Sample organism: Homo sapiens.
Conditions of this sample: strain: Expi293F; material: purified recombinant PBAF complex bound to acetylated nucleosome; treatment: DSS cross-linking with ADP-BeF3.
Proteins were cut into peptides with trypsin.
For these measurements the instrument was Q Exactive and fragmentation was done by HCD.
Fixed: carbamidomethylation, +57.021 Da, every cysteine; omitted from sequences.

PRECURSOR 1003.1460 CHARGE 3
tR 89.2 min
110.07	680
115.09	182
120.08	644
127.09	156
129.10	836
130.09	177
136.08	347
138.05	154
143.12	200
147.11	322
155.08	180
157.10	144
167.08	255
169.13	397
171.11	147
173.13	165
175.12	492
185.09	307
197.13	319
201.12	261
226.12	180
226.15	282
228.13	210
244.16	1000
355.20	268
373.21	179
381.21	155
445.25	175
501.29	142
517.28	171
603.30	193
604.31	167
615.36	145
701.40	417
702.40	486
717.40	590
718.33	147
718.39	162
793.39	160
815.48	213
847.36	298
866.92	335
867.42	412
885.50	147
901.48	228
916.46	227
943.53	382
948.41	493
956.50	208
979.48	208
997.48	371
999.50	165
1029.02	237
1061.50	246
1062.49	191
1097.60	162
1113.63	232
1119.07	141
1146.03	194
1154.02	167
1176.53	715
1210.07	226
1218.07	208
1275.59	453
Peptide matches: {"KAM[Oxidation]GISIPSPVMENNFVDLTEDTEEPK": "99%"}
Molecular formula: C129H207N31O47S2
Mass error: -1.3 ppm
Bonds covered: 16 of 26
Protein: Bromodomain-containing protein 7 (BRD7, Q9NPI1)
Protein positions: 613-639
Species: Homo sapiens
Observed mass: 3006.416 Da
Order not fixed by the main ion series: K1-I5, P8-S9, P10-V11, M12-N15, T23-E24
Fragment annotation:
- 120.08: imm. F
- 129.10: y1-H2O
- 130.09: y1-NH3
- 143.12: int(GI-CO)
- 147.11: y1
- 157.10: int(PS-CO)
- 167.08: int(PS-H2O)
- 169.13: int(PV-CO)
- 171.11: int(GI)
- 173.13: int(IS-CO)
- 185.09: int(PS)
- 197.13: int(PV)
- 201.12: int(IS)
- 226.15: y2-H2O
- 244.16: y2
- 355.20: y3-H2O
- 373.21: y3
- 381.21: int(PSPV)
- 517.28: b5
- 603.30: y5
- 604.31: b6
- 717.40: b7
- 718.33: y6
- 793.39: b15++
- 847.36: y7
- 866.92: b16++
- 867.42: b16++ M+1
- 901.48: b9
- 916.46: b17++
- 948.41: y8
- 997.48: p-NH3+++
- 1061.50: y9
- 1097.60: b11
- 1146.03: y20++
- 1176.53: y10
- 1275.59: y11